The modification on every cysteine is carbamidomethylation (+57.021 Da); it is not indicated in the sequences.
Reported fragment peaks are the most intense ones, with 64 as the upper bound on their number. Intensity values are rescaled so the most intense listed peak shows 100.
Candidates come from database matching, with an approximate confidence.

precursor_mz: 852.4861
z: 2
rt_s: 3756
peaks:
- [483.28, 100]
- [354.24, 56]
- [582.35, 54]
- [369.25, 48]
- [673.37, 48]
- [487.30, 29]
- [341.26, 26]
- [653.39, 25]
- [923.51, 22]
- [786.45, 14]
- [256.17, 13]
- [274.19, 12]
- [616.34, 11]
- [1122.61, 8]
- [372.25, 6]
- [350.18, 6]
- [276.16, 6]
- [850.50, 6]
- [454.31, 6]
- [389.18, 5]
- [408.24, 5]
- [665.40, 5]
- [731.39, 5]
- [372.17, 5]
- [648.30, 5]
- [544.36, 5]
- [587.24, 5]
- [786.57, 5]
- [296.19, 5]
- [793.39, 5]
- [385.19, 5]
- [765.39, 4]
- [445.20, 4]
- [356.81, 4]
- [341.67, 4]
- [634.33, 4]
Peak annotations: y2+ +VR = 274.19; y4+ +NV = 487.30; y5+ +E = 616.34; y6+ +G = 673.37; y7+ +L = 786.45; y8+ +H = 923.51; y10+ +AQ = 1122.61; b3+ +(+27.99)-LVL = 354.24; b4+ +E = 483.28; b5+ +V = 582.35; b6+ +A = 653.39
Best hit: (+27.99)-LVLEVAQHLGENVVR
Assignment confidence: 0.90
Modifications: formylation on the N-terminus; Error: +12.3 ppm; Cleavages seen: 10 of 14; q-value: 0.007; Neutral mass: 1702.958 Da; Order not fixed by the main ion series: L1-L3, N12-V13, V14-R15

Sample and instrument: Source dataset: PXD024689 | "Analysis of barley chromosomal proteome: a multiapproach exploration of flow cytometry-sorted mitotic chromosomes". Sample organism: Hordeum vulgare. The peptides come from proteins digested with trypsin. Mass spectrometer: maXis.